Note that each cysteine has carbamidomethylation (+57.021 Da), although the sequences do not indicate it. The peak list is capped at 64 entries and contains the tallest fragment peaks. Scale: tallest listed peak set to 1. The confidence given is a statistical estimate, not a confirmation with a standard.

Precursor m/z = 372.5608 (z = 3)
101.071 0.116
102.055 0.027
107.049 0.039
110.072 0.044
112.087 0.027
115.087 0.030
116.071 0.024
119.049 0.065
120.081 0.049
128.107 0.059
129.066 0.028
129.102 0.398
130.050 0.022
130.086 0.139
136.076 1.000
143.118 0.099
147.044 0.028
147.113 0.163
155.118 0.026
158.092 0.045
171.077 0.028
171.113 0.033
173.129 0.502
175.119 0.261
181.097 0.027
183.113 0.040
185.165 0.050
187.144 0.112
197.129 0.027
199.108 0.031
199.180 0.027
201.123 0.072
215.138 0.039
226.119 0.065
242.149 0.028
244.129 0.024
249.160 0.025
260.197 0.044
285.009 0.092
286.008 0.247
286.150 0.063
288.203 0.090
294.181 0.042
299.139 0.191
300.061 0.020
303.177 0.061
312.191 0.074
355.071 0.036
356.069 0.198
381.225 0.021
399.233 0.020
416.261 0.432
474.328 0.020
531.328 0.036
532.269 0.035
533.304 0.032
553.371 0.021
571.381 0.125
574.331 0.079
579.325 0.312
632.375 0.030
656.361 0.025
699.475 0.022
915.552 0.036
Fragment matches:
y1 +K: 147.113
y2 +I: 260.197
y3++ +L: 187.144
y4 +T: 474.328
y5 +P: 571.381
y6 +K: 699.475
y8 +TD: 915.552
b2 +TV: 201.123
y1-H2O: 129.102
y1-NH3: 130.086
y5-H2O: 553.371
b2-H2O: 183.113
a2: 173.129
internal-PTL-H2O: 294.181
internal-PTL: 312.191
Best candidate: TVTDKPTLIK (99%)
Molecular formula: C50H90N12O16; Calculated mass: 1114.6598 Da; Mass error: +0.7 ppm; Share of listed intensity explained: 29%; Bonds covered: 7 of 9; Measured neutral mass: 1114.661 Da

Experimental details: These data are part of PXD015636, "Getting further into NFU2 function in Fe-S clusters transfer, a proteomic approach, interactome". Source species: Arabidopsis thaliana. Aerial tissues of two-week-old seedlings crosslinked with 1% formaldehyde, lysed in RIPA buffer, anti-GFP magnetic bead immunoprecipitation, Laemmli elution; shotgun LC-MS/MS on Q Exactive with HCD. The sample: material: aerial tissues of seedlings; time: 2 weeks old; extract: anti-GFP co-immunoprecipitation after formaldehyde crosslinking. Cleaved with trypsin. Instrument | Q Exactive. The software merged each recognised isotope cluster into one peak at charge 1.